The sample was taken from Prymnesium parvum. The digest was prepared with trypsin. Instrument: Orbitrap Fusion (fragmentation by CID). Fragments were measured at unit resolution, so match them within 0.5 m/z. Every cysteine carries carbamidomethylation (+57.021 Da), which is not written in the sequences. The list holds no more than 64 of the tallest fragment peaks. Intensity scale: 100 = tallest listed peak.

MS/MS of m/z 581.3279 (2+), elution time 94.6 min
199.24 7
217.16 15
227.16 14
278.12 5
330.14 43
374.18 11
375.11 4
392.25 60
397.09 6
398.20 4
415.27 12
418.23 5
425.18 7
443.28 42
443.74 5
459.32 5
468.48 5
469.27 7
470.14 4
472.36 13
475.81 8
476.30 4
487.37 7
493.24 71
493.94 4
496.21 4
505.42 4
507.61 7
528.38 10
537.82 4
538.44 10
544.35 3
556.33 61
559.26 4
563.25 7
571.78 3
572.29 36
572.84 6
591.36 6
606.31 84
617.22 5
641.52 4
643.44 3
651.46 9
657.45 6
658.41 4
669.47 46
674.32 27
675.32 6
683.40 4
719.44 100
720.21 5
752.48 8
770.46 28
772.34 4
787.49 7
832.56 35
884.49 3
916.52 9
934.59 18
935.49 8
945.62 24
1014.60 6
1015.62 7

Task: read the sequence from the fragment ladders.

A precursor at m/z 581.3279 with charge 2+ means a neutral mass of 1160.641 Da.

From a start of water plus a proton (19.018), the y ions read from the C-terminal end:
y2 278.12: +259.10 = perhaps C(+57.02) + V, or K/Q + M (order unknown)
y3 392.25: +114.13 = N
y4 493.24: +100.99 = T
y5 606.31: +113.07 = L/I
y6 719.44: +113.13 = L/I
y7 832.56: +113.12 = L/I
y8 945.62: +113.06 = L/I
Delta mass, final y ion to intact peptide (MH+): 216.03 = perhaps D + T, or E + S (order unknown)

For the b series, read from the N-terminus and start from a proton (1.007):
b2 217.16: +216.15 = perhaps D + T, or E + S (order unknown)
b3 330.14: +112.98 = L/I
b4 443.28: +113.14 = L/I
b5 556.33: +113.05 = L/I
b6 669.47: +113.14 = L/I
b7 770.46: +100.99 = T
b8 884.49: +114.03 = N
b9 1015.62: +131.13 = M
Gap between the last b ion and the whole peptide (MH+, less water): 128.02 = K/Q

Together the steps give [216.15 Da]LLLLTNM(K/Q), with each open stretch written as its mass. Read L as L or I.

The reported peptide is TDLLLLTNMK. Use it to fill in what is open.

- TD: calculated 216.075, observed 216.15
Its calculated mass is 1160.647 Da, and the precursor gives 1160.641.

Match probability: 99%
Ion assignments:
  719.44 y6
  606.31 y5
  493.24 y4
  556.33 b5
  392.25 y3
  669.47 b6
  330.14 b3
  443.28 b4
  572.29 prec-H2O++
  832.56 y7
  770.46 b7
  945.62 y8
  217.16 b2
  415.27 a4
  374.18 y3-H2O
  538.44 b5-H2O
  528.38 a5
  651.46 b6-H2O
  752.48 b7-H2O
  199.24 b2-H2O
  425.18 b4-H2O
  1015.62 b9
  278.12 y2
  476.30 y4-NH3
  884.49 b8